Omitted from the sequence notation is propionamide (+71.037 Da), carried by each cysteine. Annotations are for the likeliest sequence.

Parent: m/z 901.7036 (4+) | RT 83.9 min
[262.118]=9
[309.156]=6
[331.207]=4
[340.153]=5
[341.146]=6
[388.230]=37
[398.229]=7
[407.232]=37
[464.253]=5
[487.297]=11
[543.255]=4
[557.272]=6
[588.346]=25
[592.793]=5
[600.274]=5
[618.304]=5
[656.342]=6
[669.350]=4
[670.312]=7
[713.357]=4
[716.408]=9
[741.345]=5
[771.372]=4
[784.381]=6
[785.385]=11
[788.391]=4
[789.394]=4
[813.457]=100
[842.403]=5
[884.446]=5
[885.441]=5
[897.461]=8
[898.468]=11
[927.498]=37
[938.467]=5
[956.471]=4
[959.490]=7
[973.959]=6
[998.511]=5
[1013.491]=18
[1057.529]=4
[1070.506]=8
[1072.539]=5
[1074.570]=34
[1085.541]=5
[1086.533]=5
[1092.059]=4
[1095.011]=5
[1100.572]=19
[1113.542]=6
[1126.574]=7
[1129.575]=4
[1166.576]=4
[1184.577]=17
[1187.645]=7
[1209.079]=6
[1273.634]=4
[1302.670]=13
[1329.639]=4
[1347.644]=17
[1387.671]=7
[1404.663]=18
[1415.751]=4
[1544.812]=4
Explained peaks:
* 331.207 = y3 +VGR
* 388.230 = y4 +G
* 487.297 = y5 +V
* 588.346 = y6 +T
* 716.408 = y7 +Q
* 813.457 = y8 +P
* 407.232 = y8^2
* 927.498 = y9 +N
* 464.253 = y9^2
* 1074.570 = y10 +F
* 1187.645 = y11 +I
* 1302.670 = y12 +D
* 1415.751 = y13 +I
* 1544.812 = y14 +E
* 1100.572 = y20^2
* 669.350 = b6
* 784.381 = b7 +D
* 897.461 = b8 +L
* 998.511 = b9 +T
* 1113.542 = b10 +D
* 557.272 = b10^2
* 1184.577 = b11 +A
* 592.793 = b11^2
* 1347.644 = b12 +Y
* 1404.663 = b13 +G
* 973.959 = b18^2
* 1095.011 = b20^2 +LE
* 1209.079 = b22^2 +ID
* 398.229 = y8-H2O^2
* 1057.529 = y10-NH3
* 1092.059 = y20-NH3^2
* 1166.576 = b11-H2O
* 1329.639 = b12-H2O
* 1387.671 = b25-NH3^2
* 1085.541 = a10
* 262.118 = int. NF
* 341.146 = int. PQD
* 543.255 = int. PPSNF
* 656.342 = int. PPSNFL
Proposed sequence: LN(deam)SKPQDLTDAYGPPSNFLEIDIFNPQTVGVGR
How sure: moderate, 70%
Alternatives: LNSKPQ(deam)DLTDAYGPPSNFLEIDIFNPQTVGVGR - very weak, 25%
Positional isomers that this scan does not fully resolve.
Measured neutral mass: 3602.785 Da

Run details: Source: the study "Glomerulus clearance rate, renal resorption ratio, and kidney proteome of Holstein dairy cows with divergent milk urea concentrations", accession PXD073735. Organism of origin: Bos taurus. Sample conditions: strain: German Holstein; material: kidney cortex and medulla; medium: total mixed ration, 15% crude protein. The proteins underwent trypsin digestion. Acquisition was done on Q Exactive HF.